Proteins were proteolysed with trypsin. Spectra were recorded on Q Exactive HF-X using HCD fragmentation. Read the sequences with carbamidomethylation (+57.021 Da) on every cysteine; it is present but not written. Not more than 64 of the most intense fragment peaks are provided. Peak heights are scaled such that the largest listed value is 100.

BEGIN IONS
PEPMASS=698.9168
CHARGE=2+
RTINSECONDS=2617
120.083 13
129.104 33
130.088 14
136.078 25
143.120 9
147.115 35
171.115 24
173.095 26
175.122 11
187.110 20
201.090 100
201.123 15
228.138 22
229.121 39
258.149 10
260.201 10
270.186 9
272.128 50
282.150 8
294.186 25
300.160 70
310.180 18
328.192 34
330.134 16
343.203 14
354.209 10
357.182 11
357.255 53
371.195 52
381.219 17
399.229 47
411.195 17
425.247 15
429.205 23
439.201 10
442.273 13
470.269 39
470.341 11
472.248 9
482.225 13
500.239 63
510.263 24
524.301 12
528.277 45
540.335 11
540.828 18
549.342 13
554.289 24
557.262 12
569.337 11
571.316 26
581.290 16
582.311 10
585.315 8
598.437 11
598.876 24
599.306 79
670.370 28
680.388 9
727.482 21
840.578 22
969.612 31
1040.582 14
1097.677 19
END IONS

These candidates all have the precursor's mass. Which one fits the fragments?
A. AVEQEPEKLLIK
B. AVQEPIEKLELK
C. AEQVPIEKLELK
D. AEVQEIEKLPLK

Option: D; peptide: AEVQEIEKLPLK.

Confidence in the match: 0.99
Fragment ions: y(1) = 147.115 | y(2) = 260.201 | y(3) = 357.255 | y(4) = 470.341 | y(5) = 598.437 | y(6) = 727.482 | y(8) = 969.612 | y(9) = 1097.677 | y(9)++ = 549.342 | y(10)++ = 598.876 | b(2) = 201.090 | b(3) = 300.160 | b(5) = 557.262 | b(9) = 1040.582 | y(1)-H2O = 129.104 | y(1)-NH3 = 130.088 | y(9)-H2O++ = 540.335 | y(9)-NH3++ = 540.828 | b(3)-H2O = 282.150 | b(4)-NH3 = 411.195 | a(2) = 173.095 | int. EVQ = 357.182 | int. VQEI = 470.269 | int. QEIE = 500.239